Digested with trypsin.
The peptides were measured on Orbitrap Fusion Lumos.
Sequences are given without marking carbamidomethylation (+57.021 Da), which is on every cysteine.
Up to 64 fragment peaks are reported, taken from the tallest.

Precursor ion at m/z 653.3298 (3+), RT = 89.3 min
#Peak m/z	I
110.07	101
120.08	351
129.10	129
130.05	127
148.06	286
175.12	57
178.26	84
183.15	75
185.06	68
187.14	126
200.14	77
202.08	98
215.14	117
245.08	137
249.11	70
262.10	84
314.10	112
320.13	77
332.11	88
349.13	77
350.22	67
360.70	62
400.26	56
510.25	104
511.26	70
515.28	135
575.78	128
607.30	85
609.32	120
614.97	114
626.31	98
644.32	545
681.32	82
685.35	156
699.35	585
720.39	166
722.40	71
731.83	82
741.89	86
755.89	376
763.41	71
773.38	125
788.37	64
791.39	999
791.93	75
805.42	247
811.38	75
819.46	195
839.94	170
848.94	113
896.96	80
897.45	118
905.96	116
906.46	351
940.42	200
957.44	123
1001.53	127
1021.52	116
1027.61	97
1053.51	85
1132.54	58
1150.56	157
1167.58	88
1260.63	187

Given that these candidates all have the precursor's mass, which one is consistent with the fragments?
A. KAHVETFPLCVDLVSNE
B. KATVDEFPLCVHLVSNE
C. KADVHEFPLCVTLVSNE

(B)

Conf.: confident
Identified fragments:
| m/z | ion |
|---|---|
| 110.07 | imm. H |
| 120.08 | imm. F |
| 130.05 | y1-H2O |
| 148.06 | y1 |
| 200.14 | b2 |
| 202.08 | SN internal |
| 245.08 | y2-NH3 |
| 262.10 | y2 |
| 332.11 | y3-NH3 |
| 349.13 | y3 |
| 350.22 | VHL internal |
| 400.26 | b4 |
| 510.25 | LCVH internal |
| 515.28 | b5 |
| 575.78 | y10-NH3^2 |
| 607.30 | PLCVH internal |
| 626.31 | b6-H2O |
| 644.32 | b6 |
| 681.32 | y6-NH3 |
| 699.35 | b12^2 |
| 720.39 | PLCVHL internal |
| 755.89 | b13^2 |
| 773.38 | b7-H2O |
| 791.39 | b7 |
| 805.42 | b14^2 |
| 839.94 | b15-H2O^2 |
| 848.94 | b15^2 |
| 896.96 | b16-H2O^2 |
| 897.45 | b16-NH3^2 |
| 905.96 | b16^2 |
| 940.42 | y8-NH3 |
| 957.44 | y8 |
| 1001.53 | b9 |
| 1053.51 | y9-NH3 |
| 1150.56 | y10-NH3 |
| 1167.58 | y10 |
| 1260.63 | b11 |